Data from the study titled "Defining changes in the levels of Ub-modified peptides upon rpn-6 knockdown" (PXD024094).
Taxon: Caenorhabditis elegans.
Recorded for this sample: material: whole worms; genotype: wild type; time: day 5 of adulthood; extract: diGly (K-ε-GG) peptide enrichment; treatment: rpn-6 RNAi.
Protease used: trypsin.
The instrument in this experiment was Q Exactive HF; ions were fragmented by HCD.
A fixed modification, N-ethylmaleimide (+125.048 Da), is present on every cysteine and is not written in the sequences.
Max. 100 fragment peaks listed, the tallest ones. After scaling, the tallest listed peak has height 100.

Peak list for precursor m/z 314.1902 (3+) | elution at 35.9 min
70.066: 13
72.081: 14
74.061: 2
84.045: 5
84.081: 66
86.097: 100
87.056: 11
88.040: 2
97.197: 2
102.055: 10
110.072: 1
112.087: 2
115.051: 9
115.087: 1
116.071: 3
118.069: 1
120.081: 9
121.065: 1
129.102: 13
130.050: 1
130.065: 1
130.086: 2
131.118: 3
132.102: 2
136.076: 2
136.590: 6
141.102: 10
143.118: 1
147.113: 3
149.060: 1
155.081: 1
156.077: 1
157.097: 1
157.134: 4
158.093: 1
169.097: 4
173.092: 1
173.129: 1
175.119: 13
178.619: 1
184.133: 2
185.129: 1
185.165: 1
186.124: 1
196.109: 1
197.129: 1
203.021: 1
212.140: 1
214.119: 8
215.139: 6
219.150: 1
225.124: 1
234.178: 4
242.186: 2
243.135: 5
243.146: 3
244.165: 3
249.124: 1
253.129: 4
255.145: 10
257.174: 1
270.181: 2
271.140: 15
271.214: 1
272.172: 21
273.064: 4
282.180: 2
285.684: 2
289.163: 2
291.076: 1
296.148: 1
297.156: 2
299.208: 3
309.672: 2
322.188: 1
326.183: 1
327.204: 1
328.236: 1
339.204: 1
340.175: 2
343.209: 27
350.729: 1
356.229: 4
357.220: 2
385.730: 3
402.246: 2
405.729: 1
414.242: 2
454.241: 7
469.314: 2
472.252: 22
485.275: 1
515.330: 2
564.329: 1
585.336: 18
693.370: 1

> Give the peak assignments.
175.12,y1+
272.17,y2+
136.59,y2++
343.21,y3+
472.25,y4+
585.34,y5+
414.24,y6++
356.23,b2+
178.62,b2++
469.31,b3+
158.09,y1-NH3+
255.15,y2-NH3+
326.18,y3-NH3+
454.24,y4-H2O+
405.73,y6-NH3++
339.20,b2-NH3+
328.24,a2+
141.10,AP-CO internal
169.10,AP internal
215.14,LE-CO internal
225.12,LE-H2O internal
243.14,LE internal
485.28,K[+114.0429]LE internal
70.07,P immonium
84.05,E-H2O immonium
86.10,L/I immonium
102.06,E immonium
112.09,R-NH3 immonium

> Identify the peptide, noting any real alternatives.
1) LK[+114.0429]LEAPR, 99%

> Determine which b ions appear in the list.
b2 and b3.

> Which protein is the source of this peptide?
Vitellogenin-2 (vit-2, P05690), residues 1082 to 1088.

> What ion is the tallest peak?
Identity of m/z 86.097: L/I immonium - the immonium ion of leucine or isoleucine.

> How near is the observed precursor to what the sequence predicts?
That is an error of -1.5 ppm, since the calculated m/z is 314.1907.